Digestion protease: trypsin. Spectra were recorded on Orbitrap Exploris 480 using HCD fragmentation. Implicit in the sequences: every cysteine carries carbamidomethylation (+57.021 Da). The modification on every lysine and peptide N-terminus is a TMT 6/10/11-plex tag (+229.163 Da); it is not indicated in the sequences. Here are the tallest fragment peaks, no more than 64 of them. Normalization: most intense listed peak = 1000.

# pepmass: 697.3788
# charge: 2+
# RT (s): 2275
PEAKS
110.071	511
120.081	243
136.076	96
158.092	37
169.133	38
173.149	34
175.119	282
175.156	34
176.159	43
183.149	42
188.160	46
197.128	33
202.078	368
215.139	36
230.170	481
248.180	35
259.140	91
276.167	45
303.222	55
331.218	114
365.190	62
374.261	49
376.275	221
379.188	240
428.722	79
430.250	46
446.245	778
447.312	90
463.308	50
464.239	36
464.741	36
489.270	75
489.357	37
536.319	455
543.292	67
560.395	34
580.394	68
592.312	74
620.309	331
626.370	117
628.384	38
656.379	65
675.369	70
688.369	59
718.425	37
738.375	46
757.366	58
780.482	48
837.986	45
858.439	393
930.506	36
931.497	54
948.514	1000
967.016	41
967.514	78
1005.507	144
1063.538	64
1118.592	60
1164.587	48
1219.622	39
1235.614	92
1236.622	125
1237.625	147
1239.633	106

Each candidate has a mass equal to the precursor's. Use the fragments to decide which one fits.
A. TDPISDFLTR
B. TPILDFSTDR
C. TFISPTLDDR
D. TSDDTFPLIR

TDPISDFLTR, candidate A. Match counts for b and y ions: 13 for A, 4 for B, 4 for C and 4 for D.

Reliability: firm
Peak assignments: [(120.081, "Imm-F"), (158.092, "y1-NH3"), (175.119, "y1"), (197.128, "internal LT-H2O"), (215.139, "internal LT"), (230.170, "whole tag"), (259.140, "y2-NH3"), (276.167, "y2"), (303.222, "a1"), (331.218, "b1"), (446.245, "b2"), (536.319, "y4"), (543.292, "b3"), (628.384, "a4"), (656.379, "b4"), (688.369, "parent-H2O++"), (738.375, "y6"), (858.439, "b6"), (930.506, "y8-H2O"), (948.514, "y8"), (1005.507, "b7"), (1063.538, "y9"), (1118.592, "b8")]